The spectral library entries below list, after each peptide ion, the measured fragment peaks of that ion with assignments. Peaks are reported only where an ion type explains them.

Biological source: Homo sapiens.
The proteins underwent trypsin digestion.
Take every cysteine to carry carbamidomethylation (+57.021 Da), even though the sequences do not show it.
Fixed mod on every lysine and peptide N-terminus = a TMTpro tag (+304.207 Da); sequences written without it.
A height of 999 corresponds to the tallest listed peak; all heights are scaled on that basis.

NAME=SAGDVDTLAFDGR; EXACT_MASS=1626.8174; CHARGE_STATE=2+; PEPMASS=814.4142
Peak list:
158.092|95 <y1-NH3>
175.118|137 <y1>
215.113|59 <y2-NH3>
215.138|45 <int TL>
232.139|999 <y2>
305.213|98 <tag ion>
347.166|73 <y3>
392.245|131 <b1>
463.282|60 <b2>
477.208|53 <y4-NH3>
494.233|44 <y4>
565.272|58 <y5>
635.331|229 <b4>
678.355|98 <y6>
734.396|65 <b5>
761.390|41 <y7-H2O>
779.403|641 <y7>
849.425|221 <b6>
894.431|45 <y8>
932.461|94 <b7-H2O>
950.472|99 <b7>
975.495|45 <y9-H2O>
993.497|363 <y9>
1134.591|54 <b9>
1165.545|60 <y11>
1236.582|96 <y12>
//
Estimated probability: 99%